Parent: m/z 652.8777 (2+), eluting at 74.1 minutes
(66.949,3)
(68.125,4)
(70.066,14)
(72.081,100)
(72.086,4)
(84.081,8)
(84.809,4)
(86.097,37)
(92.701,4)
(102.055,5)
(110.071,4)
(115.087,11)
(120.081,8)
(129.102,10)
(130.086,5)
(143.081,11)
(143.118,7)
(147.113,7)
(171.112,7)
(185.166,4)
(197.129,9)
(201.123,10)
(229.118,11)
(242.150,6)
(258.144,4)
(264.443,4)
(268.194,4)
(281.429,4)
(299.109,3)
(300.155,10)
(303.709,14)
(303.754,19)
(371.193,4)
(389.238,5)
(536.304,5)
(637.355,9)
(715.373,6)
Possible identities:
* AAVEALITFLEK (confidence 99%)
Calculated mass: 1303.7388 Da; Explained intensity: 73%; Cleavages seen: 7 of 11; Species: Fructobacillus tropaeoli; Measured neutral mass: 1303.741 Da; Peptide ends: one end was not made by the enzyme
Fragment assignments: 147.11 y1, 389.24 y3, 536.30 y4, 637.36 y5, 143.08 b2, 242.15 b3, 371.19 b4, 129.10 y1-H2O, 130.09 y1-NH3, 258.14 y2-H2O, 115.09 a2, 143.12 internal-AV-CO, 171.11 internal-AV, 201.12 internal-VE-CO, 229.12 internal-VE, 300.16 internal-AVE, 72.08 Imm-V, 84.08 Imm-K-NH3, 86.10 Imm-L/I, 102.06 Imm-E, 120.08 Imm-F

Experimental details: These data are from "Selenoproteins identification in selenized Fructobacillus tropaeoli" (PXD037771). In terms of species, the sample is from Fructobacillus tropaeoli. Proteins were cut into peptides with trypsin. Acquired on Q Exactive HF with HCD.